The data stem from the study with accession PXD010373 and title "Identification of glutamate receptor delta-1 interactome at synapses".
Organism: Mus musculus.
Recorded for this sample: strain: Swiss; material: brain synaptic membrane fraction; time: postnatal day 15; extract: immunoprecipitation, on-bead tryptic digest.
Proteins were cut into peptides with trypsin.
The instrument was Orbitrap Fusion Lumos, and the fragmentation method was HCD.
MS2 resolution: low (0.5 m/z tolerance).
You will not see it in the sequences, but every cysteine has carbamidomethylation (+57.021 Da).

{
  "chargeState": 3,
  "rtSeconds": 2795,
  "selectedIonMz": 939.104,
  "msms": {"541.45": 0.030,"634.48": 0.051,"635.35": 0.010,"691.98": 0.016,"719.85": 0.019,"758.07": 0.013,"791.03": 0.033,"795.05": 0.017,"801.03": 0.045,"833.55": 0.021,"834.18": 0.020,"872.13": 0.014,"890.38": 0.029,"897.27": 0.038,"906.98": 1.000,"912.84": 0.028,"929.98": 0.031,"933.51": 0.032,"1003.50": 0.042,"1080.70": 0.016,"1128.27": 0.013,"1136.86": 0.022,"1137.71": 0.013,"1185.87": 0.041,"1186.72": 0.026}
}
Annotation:
1185.87  y24++
791.03  y24+++
833.55  y26+++ +GA
Candidate: MADGAPLAGVRGGLS[Phospho]DGEGPPGGRGEAQR
Posterior probability: 75%
Competing matches: none
Observed mass: 2814.290 Da